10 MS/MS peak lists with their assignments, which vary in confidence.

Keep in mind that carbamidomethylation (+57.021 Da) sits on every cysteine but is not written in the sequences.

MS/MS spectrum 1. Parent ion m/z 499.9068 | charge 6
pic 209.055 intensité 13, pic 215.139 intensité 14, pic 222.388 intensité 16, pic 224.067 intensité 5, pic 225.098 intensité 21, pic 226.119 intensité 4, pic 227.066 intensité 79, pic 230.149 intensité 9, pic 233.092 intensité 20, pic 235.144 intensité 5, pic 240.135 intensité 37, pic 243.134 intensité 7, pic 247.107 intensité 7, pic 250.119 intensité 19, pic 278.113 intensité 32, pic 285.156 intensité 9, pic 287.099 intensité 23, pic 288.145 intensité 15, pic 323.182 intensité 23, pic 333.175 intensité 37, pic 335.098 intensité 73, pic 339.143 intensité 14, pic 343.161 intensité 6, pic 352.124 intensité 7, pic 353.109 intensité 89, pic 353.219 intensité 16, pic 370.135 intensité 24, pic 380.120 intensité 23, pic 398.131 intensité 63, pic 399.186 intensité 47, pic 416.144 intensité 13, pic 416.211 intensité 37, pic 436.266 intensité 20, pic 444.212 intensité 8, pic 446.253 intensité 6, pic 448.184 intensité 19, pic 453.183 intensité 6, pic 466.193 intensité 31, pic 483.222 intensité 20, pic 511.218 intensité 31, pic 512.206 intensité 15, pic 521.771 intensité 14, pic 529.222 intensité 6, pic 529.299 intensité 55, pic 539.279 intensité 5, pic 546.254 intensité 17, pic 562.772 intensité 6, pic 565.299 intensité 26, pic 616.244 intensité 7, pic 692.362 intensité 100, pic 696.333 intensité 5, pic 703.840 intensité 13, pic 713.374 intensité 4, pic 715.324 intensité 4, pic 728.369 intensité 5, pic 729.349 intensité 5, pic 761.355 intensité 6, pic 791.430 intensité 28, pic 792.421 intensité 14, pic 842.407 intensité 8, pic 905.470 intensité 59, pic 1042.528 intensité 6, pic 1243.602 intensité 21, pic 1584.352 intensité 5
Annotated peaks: none made
Proposed peptides: none found
Measured neutral mass: 2993.397 Da

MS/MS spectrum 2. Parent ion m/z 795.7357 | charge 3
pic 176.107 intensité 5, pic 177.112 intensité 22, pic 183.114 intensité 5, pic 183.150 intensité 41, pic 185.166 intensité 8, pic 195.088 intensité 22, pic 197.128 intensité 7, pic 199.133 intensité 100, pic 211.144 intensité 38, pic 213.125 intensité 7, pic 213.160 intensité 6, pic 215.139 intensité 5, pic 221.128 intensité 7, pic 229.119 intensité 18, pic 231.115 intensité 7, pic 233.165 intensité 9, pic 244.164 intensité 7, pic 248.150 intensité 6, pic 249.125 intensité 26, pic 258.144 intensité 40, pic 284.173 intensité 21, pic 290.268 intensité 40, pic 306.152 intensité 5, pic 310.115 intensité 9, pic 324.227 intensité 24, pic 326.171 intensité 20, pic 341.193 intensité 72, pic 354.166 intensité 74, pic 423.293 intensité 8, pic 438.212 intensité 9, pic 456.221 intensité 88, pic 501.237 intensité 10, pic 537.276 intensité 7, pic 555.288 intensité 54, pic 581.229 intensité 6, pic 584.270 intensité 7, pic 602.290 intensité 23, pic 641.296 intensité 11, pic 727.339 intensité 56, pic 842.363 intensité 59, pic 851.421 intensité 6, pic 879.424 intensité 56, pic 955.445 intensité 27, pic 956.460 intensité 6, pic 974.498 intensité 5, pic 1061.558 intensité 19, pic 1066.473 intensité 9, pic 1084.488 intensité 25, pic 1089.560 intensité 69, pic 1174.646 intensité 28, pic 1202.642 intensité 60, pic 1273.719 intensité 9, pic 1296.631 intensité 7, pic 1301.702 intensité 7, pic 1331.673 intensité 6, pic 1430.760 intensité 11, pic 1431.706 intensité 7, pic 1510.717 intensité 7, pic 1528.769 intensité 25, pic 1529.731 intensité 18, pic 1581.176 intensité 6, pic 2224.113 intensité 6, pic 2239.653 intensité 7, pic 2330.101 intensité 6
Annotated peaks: none made
Proposed peptides: no peptide assigned
Measured neutral mass: 2384.185 Da

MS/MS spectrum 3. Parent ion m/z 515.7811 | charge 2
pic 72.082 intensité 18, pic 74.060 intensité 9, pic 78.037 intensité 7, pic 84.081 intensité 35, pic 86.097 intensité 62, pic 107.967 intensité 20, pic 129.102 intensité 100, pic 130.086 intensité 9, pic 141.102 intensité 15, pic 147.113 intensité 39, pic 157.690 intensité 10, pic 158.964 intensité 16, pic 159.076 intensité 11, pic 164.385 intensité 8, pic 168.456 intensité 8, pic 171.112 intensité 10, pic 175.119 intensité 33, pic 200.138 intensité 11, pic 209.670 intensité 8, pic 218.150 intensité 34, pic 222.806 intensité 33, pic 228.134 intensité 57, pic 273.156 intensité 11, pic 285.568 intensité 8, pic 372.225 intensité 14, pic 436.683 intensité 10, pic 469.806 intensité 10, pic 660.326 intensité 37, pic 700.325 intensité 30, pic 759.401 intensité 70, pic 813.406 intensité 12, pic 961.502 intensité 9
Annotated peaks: none made
Proposed peptides: none found
Measured neutral mass: 1029.548 Da

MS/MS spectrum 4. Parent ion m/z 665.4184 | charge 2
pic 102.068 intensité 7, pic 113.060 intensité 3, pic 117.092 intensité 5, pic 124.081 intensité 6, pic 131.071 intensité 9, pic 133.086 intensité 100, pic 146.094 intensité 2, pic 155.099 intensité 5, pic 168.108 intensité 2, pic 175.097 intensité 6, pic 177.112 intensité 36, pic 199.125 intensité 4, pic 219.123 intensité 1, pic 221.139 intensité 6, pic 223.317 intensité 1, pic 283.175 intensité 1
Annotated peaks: none made
Proposed peptides: no reliable match
Measured neutral mass: 1328.822 Da

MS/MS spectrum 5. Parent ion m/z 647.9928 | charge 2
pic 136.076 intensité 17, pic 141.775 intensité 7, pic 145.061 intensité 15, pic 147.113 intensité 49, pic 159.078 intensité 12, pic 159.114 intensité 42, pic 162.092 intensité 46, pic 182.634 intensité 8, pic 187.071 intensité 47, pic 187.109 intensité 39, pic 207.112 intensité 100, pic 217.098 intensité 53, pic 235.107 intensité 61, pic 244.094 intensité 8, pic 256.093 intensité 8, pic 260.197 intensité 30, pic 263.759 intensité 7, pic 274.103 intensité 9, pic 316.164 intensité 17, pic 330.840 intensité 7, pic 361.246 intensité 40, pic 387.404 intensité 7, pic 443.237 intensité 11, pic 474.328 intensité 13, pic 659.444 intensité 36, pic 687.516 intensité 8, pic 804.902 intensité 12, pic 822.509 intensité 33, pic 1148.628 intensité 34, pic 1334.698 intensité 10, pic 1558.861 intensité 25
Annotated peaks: none made
Proposed peptides: none found
Measured neutral mass: 1293.971 Da

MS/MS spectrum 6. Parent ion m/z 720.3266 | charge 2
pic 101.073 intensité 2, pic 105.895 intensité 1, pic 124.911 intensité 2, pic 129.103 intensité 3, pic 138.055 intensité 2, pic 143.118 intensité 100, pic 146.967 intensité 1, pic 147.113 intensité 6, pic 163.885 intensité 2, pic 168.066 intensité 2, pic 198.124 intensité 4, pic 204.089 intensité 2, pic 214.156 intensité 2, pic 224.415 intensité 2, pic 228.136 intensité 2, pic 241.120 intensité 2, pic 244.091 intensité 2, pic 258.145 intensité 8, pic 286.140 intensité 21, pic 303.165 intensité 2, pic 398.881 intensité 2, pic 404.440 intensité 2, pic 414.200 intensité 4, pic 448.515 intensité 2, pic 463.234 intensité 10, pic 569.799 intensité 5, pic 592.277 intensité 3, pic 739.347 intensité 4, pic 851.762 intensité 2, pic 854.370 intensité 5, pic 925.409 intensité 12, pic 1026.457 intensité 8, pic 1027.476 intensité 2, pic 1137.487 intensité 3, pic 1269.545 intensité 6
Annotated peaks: none made
Proposed peptides: no confident match
Measured neutral mass: 1438.639 Da

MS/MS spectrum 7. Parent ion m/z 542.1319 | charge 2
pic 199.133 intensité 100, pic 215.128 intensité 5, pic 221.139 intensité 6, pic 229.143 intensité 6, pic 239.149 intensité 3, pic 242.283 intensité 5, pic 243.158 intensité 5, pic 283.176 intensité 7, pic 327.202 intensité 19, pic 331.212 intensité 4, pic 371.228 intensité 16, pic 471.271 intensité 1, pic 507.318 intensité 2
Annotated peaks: none made
Proposed peptides: no reliable match
Measured neutral mass: 1082.249 Da

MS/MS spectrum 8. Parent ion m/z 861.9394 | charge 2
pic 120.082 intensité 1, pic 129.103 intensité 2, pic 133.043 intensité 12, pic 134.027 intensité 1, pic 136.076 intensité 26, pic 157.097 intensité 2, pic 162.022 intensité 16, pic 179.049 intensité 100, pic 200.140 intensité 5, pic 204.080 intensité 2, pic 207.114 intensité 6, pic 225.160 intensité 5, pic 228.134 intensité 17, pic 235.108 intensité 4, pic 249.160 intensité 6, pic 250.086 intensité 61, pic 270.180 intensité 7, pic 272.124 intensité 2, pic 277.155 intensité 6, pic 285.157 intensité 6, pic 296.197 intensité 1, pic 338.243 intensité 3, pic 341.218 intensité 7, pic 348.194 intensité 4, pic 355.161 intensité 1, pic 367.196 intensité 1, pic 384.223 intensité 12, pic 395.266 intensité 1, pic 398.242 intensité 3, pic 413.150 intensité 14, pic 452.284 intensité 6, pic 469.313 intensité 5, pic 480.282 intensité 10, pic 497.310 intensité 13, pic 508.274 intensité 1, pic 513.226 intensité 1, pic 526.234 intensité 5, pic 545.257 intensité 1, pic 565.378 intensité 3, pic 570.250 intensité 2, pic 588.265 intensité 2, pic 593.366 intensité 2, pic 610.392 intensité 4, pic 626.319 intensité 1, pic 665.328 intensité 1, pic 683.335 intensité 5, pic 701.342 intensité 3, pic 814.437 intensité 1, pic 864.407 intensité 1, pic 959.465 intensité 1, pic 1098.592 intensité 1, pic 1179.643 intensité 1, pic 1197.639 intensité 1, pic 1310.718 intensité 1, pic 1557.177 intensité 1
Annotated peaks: none made
Proposed peptides: no reliable match
Measured neutral mass: 1721.864 Da

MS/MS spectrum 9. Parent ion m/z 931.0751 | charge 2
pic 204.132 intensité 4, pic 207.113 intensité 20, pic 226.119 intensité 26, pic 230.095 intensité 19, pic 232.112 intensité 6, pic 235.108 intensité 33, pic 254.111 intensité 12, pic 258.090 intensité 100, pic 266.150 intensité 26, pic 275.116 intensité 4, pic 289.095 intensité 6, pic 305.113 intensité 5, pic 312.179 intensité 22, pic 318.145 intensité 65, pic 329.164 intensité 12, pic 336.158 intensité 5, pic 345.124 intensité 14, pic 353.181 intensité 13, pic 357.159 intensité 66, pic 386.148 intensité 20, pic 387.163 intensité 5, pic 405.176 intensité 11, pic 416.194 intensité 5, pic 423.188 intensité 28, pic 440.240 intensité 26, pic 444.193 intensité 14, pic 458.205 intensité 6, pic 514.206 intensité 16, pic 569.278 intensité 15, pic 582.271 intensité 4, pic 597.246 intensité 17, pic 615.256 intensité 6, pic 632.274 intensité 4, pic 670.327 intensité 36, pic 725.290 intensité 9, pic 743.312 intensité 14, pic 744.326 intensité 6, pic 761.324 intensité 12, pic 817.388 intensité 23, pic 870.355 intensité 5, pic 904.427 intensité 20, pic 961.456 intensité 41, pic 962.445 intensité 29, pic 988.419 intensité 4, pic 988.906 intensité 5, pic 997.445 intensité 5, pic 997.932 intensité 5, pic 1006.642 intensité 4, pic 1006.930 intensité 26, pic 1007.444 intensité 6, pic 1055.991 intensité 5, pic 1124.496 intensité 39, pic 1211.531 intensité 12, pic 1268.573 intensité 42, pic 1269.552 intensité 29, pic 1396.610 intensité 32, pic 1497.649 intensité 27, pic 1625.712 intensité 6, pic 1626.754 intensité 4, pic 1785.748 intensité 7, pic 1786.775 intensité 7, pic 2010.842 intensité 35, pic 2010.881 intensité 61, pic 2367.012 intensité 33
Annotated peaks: none made
Proposed peptides: no reliable match
Measured neutral mass: 1860.136 Da

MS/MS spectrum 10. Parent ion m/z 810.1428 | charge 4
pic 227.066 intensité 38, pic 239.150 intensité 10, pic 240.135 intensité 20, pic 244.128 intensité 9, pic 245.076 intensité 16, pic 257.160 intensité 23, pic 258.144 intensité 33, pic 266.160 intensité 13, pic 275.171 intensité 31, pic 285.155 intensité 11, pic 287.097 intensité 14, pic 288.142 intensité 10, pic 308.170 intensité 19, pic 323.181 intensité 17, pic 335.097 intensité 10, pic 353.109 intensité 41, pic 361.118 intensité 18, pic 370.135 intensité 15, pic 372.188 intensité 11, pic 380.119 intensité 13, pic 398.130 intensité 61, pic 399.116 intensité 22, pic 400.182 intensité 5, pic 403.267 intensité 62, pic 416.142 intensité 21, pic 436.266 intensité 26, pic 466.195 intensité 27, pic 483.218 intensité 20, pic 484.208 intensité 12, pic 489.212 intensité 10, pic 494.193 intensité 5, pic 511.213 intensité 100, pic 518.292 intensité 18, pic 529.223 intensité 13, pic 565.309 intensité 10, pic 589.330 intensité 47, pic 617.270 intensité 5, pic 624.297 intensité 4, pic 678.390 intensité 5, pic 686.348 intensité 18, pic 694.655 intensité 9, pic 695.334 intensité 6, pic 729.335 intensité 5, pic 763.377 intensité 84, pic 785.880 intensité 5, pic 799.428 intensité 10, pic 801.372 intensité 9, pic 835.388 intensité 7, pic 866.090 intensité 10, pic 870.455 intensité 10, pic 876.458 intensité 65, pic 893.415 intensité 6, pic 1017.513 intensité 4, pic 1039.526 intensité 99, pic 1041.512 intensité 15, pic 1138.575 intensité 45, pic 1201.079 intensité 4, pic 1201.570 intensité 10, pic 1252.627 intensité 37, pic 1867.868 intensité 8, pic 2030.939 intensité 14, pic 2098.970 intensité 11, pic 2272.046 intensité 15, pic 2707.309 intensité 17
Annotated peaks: none made
Proposed peptides: unassigned
Measured neutral mass: 3236.542 Da

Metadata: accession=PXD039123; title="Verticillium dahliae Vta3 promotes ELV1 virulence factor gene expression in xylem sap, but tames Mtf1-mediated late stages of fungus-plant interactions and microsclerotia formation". organism=Verticillium dahliae JR2. Mycelium grown 5 days in potato dextrose medium; protein extraction, GFP-Trap agarose pull-down, chloroform-methanol extraction, trypsin digest with RapiGest, StageTip cleanup; nanoLC-MS/MS on Q Exactive HF (HCD), MaxQuant/Perseus label-free analysis. Peptides were generated by digestion with trypsin. Measured on Q Exactive HF. The software merged each recognised isotope cluster into one peak at charge 1.